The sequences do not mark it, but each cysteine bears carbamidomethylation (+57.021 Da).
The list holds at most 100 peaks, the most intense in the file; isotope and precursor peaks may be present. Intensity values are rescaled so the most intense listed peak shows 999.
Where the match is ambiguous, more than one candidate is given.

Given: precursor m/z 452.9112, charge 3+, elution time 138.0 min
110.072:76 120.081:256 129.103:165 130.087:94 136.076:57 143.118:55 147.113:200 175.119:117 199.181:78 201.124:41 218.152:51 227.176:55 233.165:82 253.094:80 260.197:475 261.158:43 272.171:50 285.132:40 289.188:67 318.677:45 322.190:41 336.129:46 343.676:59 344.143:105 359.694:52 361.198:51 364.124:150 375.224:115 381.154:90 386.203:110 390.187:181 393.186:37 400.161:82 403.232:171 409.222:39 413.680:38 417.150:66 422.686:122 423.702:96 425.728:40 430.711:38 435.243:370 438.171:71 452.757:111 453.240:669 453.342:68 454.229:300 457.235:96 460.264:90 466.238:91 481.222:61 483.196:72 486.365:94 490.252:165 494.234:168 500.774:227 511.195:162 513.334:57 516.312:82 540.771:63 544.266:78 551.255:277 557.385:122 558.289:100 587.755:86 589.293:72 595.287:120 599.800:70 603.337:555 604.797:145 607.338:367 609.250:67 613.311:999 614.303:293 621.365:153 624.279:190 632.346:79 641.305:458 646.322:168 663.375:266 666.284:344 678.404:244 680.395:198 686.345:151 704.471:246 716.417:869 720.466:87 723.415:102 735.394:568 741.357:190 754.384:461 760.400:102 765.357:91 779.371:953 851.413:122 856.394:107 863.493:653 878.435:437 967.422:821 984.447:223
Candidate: IQDHFLLDDLK (0.99)
Elemental formula: C62H97N15O19 | Calculated monoisotopic mass: 1355.7085 Da | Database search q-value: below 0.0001 | Order not shown by the fragments: I1-Q2
Fragment annotation:
immonium H 110.072
immonium F 120.081
y1-18 129.103
y1-17 130.087
y1 147.113
y2 260.197
int. LDD 344.143
y3 375.224
int. QDH 381.154
int. DHF 400.161
b7-17(2+) 425.728
a4 466.238
y4 490.252
b4 494.234
y8(2+) 500.774
y9(2+) 558.289
y5 603.337
y10-18(2+) 613.311
b5-17 624.279
b5 641.305
y6 716.417
b6 754.384
y7 863.493

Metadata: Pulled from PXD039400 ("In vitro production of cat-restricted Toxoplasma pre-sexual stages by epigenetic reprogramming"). The study covers Homo sapiens and Toxoplasma gondii RH. The sample: strain: RH AP2XII-1 mAID / AP2XI-2 mAID; material: infected human foreskin fibroblast cells; genotype: AP2XII-1 and AP2XI-2 conditional double knockdown (auxin-inducible degron); treatment: indole-3-acetic acid (AP2 depletion); time: 48 h; medium: DMEM with 10% fetal bovine serum. The protease used was trypsin. Spectra were acquired on Q Exactive HF.